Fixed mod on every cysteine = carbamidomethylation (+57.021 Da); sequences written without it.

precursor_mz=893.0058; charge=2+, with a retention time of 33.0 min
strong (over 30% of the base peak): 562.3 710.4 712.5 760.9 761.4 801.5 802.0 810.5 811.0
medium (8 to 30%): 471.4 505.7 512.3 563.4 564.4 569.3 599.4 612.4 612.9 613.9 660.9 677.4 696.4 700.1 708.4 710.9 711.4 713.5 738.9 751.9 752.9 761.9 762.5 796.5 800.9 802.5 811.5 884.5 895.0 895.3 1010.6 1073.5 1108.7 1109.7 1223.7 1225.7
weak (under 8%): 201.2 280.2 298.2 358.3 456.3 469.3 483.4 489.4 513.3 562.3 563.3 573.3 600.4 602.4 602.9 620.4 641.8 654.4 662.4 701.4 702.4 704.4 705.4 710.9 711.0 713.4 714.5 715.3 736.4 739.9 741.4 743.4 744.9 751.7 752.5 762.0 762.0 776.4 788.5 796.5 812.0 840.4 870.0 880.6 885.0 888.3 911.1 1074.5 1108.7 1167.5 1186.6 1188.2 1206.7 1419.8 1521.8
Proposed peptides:
1. TKKIQLPAEVDPVTVF, probability 99%
Calculated monoisotopic mass: 1784.0084 Da
Intensity explained: 37%
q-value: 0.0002
Protein's organism: Homo sapiens
Order taken from the database: T1-K3, P7-A8
Matched peaks:
y5: 562.3
b15^2: 810.5
b6: 712.5
b14^2: 760.9
b13^2: 710.4
b11^2: 612.4
b11: 1223.7
b4: 471.4
y6: 677.4
y10: 1073.5
b5: 599.4
b12^2: 660.9
b10: 1108.7
y5 13C: 563.3
b8: 880.6
b5 13C: 600.4
y7: 776.4
y11: 1186.6
b13: 1419.8
b11-NH3: 1206.7
b6 13C: 713.4
y10 13C: 1074.5
b3: 358.3

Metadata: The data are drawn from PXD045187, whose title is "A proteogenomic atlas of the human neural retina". Sample: Homo sapiens. Sample details: material: neural retina; clinical group: healthy (no visual impairment). The enzyme used for digestion was chymotrypsin. MS/MS acquired on timsTOF Pro 2. The fragment scans are low resolution (about ±0.5 m/z).